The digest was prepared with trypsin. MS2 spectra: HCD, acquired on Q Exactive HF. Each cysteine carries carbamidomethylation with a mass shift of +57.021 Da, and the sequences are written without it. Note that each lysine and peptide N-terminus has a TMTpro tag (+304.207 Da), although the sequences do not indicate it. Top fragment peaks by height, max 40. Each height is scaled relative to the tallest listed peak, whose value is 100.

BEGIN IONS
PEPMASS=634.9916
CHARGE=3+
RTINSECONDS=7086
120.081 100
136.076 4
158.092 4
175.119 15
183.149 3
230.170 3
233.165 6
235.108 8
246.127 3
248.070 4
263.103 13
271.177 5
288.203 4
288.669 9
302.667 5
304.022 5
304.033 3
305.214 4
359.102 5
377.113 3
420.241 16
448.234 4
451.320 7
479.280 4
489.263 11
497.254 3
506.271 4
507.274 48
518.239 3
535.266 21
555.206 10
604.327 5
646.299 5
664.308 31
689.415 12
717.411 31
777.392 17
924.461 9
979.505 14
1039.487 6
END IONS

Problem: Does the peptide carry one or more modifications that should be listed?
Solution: No modification to report.

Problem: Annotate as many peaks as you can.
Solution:
ion	m/z
y1	175.119
y2	288.203
y3	448.234
y4	535.266
y5	664.308
y6	777.392
y7	924.461
y8	1039.487
b1	420.241
b2	507.274
b3	604.327
b4	717.411
b6	979.505
y1-NH3	158.092
y2-NH3	271.177
y4-NH3	518.239
y5-H2O	646.299
b2-H2O	489.263
a2	479.280
a4	689.415
internal FD-CO	235.108
internal SC	248.070
internal FD	263.103
internal ESC-H2O	359.102
internal ESC	377.113
imm(F)	120.081
cleaved tag	305.214

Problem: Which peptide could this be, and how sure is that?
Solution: DSPLFDFIESCLR
Posterior probability: 0.99

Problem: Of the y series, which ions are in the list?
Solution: y1, y2, y3, y4, y5, y6, y7 and y8.

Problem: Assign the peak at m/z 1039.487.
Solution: The ion y8 gives the peak at m/z 1039.487; it corresponds to the last 8 residues (DFIESCLR), charge 1+.